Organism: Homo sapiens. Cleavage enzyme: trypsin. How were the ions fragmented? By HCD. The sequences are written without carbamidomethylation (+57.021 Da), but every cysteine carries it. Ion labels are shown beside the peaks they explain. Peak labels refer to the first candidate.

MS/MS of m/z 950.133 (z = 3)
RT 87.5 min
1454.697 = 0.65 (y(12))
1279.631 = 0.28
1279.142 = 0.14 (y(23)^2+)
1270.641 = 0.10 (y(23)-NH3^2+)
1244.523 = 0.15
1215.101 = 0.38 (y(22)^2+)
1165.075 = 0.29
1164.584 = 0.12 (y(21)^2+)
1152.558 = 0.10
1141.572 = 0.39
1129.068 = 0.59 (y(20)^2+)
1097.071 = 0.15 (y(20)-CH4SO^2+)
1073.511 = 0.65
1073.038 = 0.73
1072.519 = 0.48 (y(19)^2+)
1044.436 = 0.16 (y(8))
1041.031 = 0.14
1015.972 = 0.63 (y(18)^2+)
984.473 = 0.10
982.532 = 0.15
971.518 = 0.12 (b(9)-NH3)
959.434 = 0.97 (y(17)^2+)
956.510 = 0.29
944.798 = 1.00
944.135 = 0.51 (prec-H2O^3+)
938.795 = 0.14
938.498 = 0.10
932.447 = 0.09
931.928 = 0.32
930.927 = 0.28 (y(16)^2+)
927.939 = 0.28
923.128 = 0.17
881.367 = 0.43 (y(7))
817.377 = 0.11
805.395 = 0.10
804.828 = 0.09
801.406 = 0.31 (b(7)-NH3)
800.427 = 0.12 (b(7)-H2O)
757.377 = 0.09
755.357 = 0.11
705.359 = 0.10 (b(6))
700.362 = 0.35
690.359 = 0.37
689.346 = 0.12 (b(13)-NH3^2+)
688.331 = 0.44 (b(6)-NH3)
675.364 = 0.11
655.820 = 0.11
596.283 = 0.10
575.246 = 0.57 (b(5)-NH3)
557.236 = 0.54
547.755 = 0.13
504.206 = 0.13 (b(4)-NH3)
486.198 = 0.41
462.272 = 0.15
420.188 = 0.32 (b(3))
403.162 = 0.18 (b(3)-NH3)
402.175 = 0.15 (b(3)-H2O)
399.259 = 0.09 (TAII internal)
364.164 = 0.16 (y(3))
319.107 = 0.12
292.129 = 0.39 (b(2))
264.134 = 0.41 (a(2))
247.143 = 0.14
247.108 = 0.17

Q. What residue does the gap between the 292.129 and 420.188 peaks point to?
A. Difference 128.059, in line with glutamine (Q) (residue mass 128.059).

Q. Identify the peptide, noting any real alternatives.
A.
* QYQTAIIIGPDGHPLTVYPCM[+15.9949]ICGK: 99%